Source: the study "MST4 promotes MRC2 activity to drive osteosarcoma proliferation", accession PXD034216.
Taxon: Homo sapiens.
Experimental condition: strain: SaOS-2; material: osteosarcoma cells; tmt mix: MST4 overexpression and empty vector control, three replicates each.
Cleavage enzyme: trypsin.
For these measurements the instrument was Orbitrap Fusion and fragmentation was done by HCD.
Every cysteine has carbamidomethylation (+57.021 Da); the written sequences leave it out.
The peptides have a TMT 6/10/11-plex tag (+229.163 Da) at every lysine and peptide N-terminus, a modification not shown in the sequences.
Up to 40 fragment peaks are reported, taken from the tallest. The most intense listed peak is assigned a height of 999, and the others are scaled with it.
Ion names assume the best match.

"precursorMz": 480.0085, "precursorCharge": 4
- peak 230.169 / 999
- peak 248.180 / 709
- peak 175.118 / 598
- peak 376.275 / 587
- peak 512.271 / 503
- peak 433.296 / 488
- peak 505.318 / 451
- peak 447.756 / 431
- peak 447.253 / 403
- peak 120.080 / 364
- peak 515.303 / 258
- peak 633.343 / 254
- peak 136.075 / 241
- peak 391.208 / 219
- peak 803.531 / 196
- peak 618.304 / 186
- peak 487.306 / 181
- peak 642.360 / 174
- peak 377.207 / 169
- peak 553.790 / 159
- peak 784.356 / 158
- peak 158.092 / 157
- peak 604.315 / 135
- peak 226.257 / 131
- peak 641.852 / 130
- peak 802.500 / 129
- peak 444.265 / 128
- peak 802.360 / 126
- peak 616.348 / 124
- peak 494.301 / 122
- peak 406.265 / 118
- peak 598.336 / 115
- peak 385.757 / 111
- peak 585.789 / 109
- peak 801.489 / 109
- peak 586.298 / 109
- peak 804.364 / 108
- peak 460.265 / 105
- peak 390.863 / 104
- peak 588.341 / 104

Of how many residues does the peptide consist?
A total of 11 residues.

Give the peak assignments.
230.169 [whole tag], 376.275 [y1], 390.863 [b7 3+], 391.208 [b4 2+], 447.756 [b5 2+], 487.306 [y2-H2O], 505.318 [y2], 512.271 [b6 2+], 585.789 [b7 2+]

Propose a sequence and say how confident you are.
EREHLEM[+15.9949]ELEK
Chance of being right: 99%

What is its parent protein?
Kinectin (KTN1, Q86UP2), residues 1205 to 1215.